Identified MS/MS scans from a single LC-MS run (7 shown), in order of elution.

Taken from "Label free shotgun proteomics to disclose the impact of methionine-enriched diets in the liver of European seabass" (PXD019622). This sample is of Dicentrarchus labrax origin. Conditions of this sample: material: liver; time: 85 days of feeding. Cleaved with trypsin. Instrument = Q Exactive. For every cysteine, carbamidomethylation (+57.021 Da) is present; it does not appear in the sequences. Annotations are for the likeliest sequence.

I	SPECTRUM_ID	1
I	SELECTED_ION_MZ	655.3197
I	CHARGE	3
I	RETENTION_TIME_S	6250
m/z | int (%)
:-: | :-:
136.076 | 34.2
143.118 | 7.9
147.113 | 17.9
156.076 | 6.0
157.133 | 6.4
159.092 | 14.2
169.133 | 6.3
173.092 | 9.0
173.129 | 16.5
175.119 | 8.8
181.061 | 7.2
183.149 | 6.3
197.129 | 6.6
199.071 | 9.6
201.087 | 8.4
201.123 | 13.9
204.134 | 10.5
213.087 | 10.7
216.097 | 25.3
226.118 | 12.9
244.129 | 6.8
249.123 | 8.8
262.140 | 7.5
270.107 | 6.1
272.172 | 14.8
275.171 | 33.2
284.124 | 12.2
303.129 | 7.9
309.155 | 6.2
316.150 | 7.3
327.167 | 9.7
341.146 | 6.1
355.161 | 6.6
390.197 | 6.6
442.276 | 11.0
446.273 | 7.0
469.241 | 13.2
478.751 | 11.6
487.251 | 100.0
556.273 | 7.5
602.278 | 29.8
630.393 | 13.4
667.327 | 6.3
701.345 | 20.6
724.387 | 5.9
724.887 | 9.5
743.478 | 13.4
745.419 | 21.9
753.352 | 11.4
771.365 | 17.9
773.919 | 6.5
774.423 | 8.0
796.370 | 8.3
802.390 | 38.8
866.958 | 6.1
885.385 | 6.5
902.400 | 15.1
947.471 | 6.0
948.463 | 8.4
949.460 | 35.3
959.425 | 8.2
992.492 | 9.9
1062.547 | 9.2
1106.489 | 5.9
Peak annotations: y1 +K 147.113; y2 +G 204.134; y3 +A 275.171; y4 +D 390.197; y5 +P 487.251; y5^2 244.129; y6 +D 602.278; y7 +V 701.345; y8 +T 802.390; y9 +F 949.460; y10 +L 1062.547; b2 +SQ 216.097; b3 +S 303.129; b8 771.365; b9 +M 902.400; y5-18 469.241; b2-17 199.071; b8-18 753.352; int(TA) 173.092; int(TV-28) 173.129; int(TV) 201.123; int(DP) 213.087; int(PQ) 226.118; int(FT) 249.123; int(PDA) 284.124; int(PQT-18) 309.155; int(TVD) 316.150; int(PQT) 327.167; int(PDAG) 341.146
Peptide call: SQSPQTAAMLFTVDPDAGK
Match probability: 99%
Matched intensity: 61% | Neutral mass: 1962.937 Da

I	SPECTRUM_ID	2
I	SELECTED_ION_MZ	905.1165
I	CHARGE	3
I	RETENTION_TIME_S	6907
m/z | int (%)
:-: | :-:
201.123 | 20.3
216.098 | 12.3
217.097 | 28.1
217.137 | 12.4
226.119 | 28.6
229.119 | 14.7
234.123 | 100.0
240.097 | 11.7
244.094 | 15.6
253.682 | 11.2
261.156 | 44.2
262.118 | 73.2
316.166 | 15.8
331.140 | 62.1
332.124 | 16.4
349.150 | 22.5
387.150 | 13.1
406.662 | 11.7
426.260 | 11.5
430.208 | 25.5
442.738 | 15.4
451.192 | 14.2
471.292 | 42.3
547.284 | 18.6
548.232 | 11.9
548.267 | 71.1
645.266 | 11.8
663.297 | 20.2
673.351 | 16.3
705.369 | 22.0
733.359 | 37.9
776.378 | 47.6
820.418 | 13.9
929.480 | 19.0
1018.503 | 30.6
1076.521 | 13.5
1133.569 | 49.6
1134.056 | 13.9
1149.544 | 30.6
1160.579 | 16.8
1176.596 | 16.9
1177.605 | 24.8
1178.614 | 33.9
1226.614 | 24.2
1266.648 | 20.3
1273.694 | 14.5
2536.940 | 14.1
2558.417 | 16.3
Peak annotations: y2 +NK 261.156; y5 +GTE 548.267; y6 +D 663.297; y7 +L 776.378; y9 +LE 1018.503; y10 +M 1149.544; y19^2 1133.569; y21^2 +SV 1226.614; b2 +NF 262.118; b3 +S 349.150; b5 +VV 547.284; b3-18 331.140; b3-17 332.124; b4-18 430.208; a2 234.123; int(VE-28) 201.123; int(EN-28) 216.098; int(VE) 229.119; int(EN) 244.094; int(EQE) 387.150
Peptide call: NFSVVEQEKIDKFMLELDGTENK
Match probability: 90%
Matched intensity: 58% | Neutral mass: 2712.328 Da

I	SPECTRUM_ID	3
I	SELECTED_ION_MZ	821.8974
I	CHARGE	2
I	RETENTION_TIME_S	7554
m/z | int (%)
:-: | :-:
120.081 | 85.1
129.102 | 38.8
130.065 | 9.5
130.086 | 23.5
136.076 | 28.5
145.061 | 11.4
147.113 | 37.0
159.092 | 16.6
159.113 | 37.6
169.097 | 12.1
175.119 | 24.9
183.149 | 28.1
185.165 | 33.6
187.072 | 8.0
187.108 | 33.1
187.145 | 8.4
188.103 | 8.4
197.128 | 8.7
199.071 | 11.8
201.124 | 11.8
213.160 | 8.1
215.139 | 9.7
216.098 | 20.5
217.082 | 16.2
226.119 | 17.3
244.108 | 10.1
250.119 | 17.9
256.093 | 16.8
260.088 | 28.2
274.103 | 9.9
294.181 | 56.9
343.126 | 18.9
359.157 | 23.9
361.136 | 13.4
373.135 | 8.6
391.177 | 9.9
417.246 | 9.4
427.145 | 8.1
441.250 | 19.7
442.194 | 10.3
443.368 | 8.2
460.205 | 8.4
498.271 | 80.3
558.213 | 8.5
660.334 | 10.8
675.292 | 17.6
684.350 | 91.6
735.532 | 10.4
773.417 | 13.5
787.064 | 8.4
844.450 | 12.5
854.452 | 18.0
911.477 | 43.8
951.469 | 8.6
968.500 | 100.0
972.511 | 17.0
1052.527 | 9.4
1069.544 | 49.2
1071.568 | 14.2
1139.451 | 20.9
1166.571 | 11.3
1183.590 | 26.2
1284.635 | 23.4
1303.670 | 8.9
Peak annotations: y1 +K 147.113; y2 +F 294.181; y3 +F 441.250; y4 +G 498.271; y5 +W 684.350; y7 +GI 854.452; y8 +G 911.477; y9 +G 968.500; y10 +T 1069.544; y11 +N 1183.590; y12 +T 1284.635; b2 +VS 187.108; b4 +GD 359.157; b5 +T 460.205; b7 +NT 675.292; y1-18 129.102; y1-17 130.086; y9-17 951.469; y10-17 1052.527; y11-17 1166.571; b2-18 169.097; b3-18 226.119; b5-18 442.194; a2 159.113; int(SG) 145.061; int(TN-28) 188.103; int(DT-18) 199.071; int(TN) 216.098; int(DT) 217.082; int(WG) 244.108; int(GDT-18) 256.093; int(SGD) 260.088; int(GDT) 274.103; int(SGDT) 361.136; int(WGF) 391.177; immonium F 120.081; immonium W 159.092
Peptide call: VSGDTNTGGGIWGFFK
Match probability: 99%
Matched intensity: 74% | Neutral mass: 1641.780 Da

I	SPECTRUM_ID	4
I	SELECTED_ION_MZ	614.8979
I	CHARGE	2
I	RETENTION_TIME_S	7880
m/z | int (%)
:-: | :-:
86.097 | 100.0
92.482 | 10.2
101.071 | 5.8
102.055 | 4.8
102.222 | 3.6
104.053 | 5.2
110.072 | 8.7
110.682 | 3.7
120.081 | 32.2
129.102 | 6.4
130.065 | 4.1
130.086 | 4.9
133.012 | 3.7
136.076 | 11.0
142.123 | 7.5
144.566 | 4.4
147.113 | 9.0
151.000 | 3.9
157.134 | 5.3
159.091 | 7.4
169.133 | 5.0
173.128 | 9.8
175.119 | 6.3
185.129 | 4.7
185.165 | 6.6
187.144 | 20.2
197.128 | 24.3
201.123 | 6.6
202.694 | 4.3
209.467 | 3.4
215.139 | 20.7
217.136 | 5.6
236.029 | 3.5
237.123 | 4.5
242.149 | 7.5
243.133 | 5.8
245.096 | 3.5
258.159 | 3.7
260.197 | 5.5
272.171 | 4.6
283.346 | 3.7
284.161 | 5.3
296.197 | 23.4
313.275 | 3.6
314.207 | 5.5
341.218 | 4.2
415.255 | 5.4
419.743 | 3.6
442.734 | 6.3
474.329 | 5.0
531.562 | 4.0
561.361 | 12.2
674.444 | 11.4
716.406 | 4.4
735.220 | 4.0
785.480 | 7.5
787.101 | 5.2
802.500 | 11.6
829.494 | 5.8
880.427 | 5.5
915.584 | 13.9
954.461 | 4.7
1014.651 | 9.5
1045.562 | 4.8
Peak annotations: y1 +K 147.113; y2 +L 260.197; y4 +TL 474.329; y5 +S 561.361; y6 +L 674.444; y7 +Q 802.500; y8 +L 915.584; y9 +V 1014.651; b2 +IT 215.139; b3 +V 314.207; y1-18 129.102; y1-17 130.086; y7-17 785.480; b2-18 197.128; b3-18 296.197; a2 187.144; int(TV-28) 173.128; int(TV) 201.123; int(LQ) 242.149; int(VLQ) 341.218; int(LSTL) 415.255; immonium L/I 86.097; immonium Q 101.071
Peptide call: ITVLQLSTLLK
Match probability: 99%
Matched intensity: 58% | Neutral mass: 1227.781 Da

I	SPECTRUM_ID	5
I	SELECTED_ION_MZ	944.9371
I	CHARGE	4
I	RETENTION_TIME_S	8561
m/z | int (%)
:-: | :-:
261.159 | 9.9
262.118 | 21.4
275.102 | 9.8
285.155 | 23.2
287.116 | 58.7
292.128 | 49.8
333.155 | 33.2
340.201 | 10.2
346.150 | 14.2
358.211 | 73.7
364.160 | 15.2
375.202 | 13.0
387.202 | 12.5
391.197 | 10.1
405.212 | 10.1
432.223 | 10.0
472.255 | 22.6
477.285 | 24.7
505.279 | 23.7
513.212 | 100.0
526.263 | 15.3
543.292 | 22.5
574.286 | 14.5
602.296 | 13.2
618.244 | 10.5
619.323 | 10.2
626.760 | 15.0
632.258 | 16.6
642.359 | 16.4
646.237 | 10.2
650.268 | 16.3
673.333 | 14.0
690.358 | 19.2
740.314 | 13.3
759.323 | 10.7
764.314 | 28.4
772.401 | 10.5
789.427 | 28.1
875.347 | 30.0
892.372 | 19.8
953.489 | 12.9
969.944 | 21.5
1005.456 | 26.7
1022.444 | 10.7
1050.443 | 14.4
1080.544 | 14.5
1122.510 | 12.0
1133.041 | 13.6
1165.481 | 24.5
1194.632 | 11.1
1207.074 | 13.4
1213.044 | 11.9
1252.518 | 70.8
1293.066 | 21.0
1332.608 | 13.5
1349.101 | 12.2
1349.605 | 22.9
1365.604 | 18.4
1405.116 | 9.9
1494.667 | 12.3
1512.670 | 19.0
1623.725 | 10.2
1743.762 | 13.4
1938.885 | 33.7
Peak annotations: y2 +HM 287.116; y4 +PE 513.212; y5 +H 650.268; y6 +N 764.314; y7 +Q 892.372; y8 +L 1005.456; y9 +C 1165.481; y10 +S 1252.518; y10^2 626.760; y11 +I 1365.604; y12 +F 1512.670; y16 1938.885; y16^2 969.944; y22^2 1349.101; y24^2 +YQ 1494.667; b3 +FPL 358.211; b4 +F 505.279; b5 +N 619.323; b6 +A 690.358; b7 +V 789.427; b9 +YQ 1080.544; b19^2 1133.041; y5-18 632.258; y7-17 875.347; y10-17^2 618.244; b3-18 340.201; b5-17 602.296; b6-17 673.333; b7-17 772.401; a4 477.285; int(LF) 261.159; int(FN) 262.118; int(NAV) 285.155; int(YQ) 292.128; int(FNA) 333.155; int(HPE-18) 346.150; int(HPE) 364.160; int(LFN) 375.202; int(VYQ) 391.197; int(YQI) 405.212; int(FNAV) 432.223; int(PLFN) 472.255; int(PLFNA) 543.292; int(PVTEF) 574.286; int(PLFNAV) 642.359; y22^2+i 1349.605
Peptide call: FPLFNAVYQICYQGHPVTEFISCLQNHPEHM
Match probability: 99%
Matched intensity: 83% | Neutral mass: 3775.719 Da

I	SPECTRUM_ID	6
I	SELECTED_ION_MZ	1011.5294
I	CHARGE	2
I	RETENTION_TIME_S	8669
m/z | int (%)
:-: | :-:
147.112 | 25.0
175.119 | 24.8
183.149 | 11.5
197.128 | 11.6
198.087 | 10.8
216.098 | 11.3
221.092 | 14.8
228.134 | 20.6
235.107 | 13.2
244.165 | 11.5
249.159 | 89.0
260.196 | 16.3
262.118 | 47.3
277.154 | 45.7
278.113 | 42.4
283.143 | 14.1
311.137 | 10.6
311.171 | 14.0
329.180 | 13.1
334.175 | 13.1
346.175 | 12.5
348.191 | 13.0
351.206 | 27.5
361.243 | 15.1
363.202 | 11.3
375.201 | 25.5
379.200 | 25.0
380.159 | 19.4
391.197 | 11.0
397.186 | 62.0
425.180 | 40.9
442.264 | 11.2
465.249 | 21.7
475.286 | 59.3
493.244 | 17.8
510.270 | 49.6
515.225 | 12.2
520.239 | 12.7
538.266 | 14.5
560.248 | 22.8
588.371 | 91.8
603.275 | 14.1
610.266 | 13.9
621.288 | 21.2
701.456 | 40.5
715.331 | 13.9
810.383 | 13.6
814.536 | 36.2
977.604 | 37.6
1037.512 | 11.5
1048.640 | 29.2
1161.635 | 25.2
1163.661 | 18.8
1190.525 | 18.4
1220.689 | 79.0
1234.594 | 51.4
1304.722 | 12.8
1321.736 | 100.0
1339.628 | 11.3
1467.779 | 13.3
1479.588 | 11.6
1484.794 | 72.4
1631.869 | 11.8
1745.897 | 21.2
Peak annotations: y1 +K 147.112; y2 +I 260.196; y3 +T 361.243; y4 +N 475.286; y5 +L 588.371; y6 +I 701.456; y7 +L 814.536; y8 +Y 977.604; y9 +A 1048.640; y10 +D 1163.661; y11 +G 1220.689; y12 +T 1321.736; y13 +Y 1484.794; y14 +F 1631.869; y16 +GG 1745.897; b2 +LY 277.154; b3 +G 334.175; b4 +G 391.197; b5 +F 538.266; y13-17 1467.779; b11-18 1190.525; a2 249.159; a4 363.202; a5 510.270; int(NT-18) 198.087; int(NT) 216.098; int(YG) 221.092; int(LN) 228.134; int(AY) 235.107; int(GGF) 262.118; int(YGG) 278.113; int(FY-28) 283.143; int(FY) 311.137; int(LNT-18) 311.171; int(LNT) 329.180; int(AYL) 348.191; int(YGGF) 425.180; int(ILNT) 442.264
Peptide call: LYGGFYTGDAYLILNTIK
Match probability: 99%
Matched intensity: 70% | Neutral mass: 2021.044 Da

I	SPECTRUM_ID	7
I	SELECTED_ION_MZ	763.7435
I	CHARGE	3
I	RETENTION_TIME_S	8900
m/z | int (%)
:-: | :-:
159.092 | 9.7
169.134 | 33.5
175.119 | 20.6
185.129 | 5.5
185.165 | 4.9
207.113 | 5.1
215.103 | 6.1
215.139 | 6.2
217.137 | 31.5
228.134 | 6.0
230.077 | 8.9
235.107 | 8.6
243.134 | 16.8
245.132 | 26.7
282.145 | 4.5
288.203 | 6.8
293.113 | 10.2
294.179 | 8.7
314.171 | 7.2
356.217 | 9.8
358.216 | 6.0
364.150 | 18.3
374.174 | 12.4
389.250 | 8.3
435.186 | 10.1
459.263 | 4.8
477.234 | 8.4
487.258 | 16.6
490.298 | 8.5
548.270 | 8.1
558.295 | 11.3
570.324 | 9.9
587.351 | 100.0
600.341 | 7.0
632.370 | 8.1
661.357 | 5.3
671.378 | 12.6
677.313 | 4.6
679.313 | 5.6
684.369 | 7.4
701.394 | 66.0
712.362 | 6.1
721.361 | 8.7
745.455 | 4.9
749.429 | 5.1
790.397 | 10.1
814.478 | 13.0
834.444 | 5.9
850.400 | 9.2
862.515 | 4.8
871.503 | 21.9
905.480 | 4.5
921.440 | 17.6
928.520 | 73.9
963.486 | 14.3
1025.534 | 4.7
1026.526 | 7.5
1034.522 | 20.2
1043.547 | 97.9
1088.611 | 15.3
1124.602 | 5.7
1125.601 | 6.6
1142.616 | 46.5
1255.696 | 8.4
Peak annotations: y1 +R 175.119; y2 +L 288.203; y3 +T 389.250; y4 +T 490.298; y5 +P 587.351; y5^2 294.179; y6 +N 701.394; y7 +L 814.478; y8 +G 871.503; y9 +G 928.520; y10 +D 1043.547; y11 +V 1142.616; y12 +I 1255.696; b2 +LM 245.132; b3 +L 358.216; b4 +E 487.258; b5 +I 600.341; b6 +A 671.378; b7 +Y 834.444; b8 +E 963.486; b9 +A 1034.522; y5-17 570.324; y6-17 684.369; y10-18 1025.534; y10-17 1026.526; y11-18 1124.602; a2 217.137; a4 459.263; int(IA) 185.129; int(AY-28) 207.113; int(VD) 215.103; int(TL) 215.139; int(LN) 228.134; int(DGG) 230.077; int(AY) 235.107; int(LE) 243.134; int(YE) 293.113; int(EIA) 314.171; int(LEI) 356.217; int(AYE) 364.150; int(MLE) 374.174; int(AYEA) 435.186; int(EIAY) 477.234; y11-18+i 1125.601
Peptide call: LMLEIAYEAIVDGGLNPTTLR
Match probability: 99%
Matched intensity: 82% | Neutral mass: 2288.209 Da